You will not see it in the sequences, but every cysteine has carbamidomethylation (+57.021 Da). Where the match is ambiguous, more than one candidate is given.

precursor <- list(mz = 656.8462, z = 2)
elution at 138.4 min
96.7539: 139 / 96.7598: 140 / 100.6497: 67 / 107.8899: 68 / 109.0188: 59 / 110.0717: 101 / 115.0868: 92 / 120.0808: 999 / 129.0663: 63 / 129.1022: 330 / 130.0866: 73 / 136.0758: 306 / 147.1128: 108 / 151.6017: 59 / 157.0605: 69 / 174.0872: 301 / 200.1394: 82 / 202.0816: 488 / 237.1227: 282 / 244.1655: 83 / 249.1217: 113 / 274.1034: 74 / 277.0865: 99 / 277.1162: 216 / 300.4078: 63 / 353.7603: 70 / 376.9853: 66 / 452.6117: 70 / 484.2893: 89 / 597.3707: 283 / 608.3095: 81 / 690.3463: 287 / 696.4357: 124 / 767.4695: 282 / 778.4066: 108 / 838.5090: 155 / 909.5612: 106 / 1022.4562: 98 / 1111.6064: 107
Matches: {"NSSDAAAVLSHLK": "near certain"}
Modified residues: none
Error: -0.3 ppm
Intensity explained: 41%
Backbone bonds with an ion: 8 of 12
Protein match: Aspartate aminotransferase (TRIADDRAFT_51058, B3SB31)
Residues: 272-284
Matched peaks:
m/z 147.1128: y1
m/z 484.2893: y4
m/z 597.3707: y5
m/z 696.4357: y6
m/z 767.4695: y7
m/z 838.5090: y8
m/z 909.5612: y9
m/z 1111.6064: y11
m/z 202.0816: b2
m/z 129.1022: y1-18
m/z 130.0866: y1-17
m/z 174.0872: a2
m/z 274.1034: internal-SDA
m/z 110.0717: immonium H

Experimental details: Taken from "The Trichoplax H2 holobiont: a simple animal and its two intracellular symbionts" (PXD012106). The sample under study is from Trichoplax sp. H2. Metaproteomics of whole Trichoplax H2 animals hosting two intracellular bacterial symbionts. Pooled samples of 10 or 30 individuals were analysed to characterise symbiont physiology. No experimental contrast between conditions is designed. Experimental condition: material: whole animals. Proteolysis: trypsin. Measured on Q Exactive (HCD).